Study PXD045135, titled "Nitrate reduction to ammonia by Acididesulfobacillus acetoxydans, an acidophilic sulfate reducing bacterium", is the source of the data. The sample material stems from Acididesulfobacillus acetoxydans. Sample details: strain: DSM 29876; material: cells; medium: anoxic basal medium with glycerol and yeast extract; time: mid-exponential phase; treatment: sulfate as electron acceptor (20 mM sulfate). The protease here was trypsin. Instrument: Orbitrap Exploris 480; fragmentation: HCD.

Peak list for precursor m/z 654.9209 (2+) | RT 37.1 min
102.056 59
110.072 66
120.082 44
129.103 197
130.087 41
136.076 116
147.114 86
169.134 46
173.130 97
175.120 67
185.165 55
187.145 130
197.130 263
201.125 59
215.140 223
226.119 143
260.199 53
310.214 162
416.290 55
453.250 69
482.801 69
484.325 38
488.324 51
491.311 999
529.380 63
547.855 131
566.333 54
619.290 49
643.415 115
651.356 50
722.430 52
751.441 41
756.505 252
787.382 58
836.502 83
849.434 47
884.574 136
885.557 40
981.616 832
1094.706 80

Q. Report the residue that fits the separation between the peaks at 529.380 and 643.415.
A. The gap amounts to 114.035; the matching residue is asparagine (N) at residue mass 114.043.

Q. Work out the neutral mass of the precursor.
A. The expression (m/z − 1.00728) × 2 evaluates to 1307.827 Da.

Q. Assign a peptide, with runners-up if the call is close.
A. LTLPQLNIGVLK
Confidence: near certain, 99%

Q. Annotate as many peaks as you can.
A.
129.103	y1-H2O
130.087	y1-NH3
147.114	y1
187.145	a2
197.130	b2-H2O
215.140	b2
226.119	internal PQ
260.199	y2
310.214	b3-H2O
416.290	y4
453.250	internal PQLN
482.801	y9-NH3^2
491.311	y9^2
529.380	y5
547.855	y10^2
566.333	internal PQLNI
643.415	y6
756.505	y7
884.574	y8
981.616	y9
1094.706	y10

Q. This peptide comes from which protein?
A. Methyltransferase domain protein (DEACI_2052, A0A8S0XD67), residues 4 to 15.

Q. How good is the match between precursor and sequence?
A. From the calculated m/z, 654.9161, an error of +7.3 ppm follows.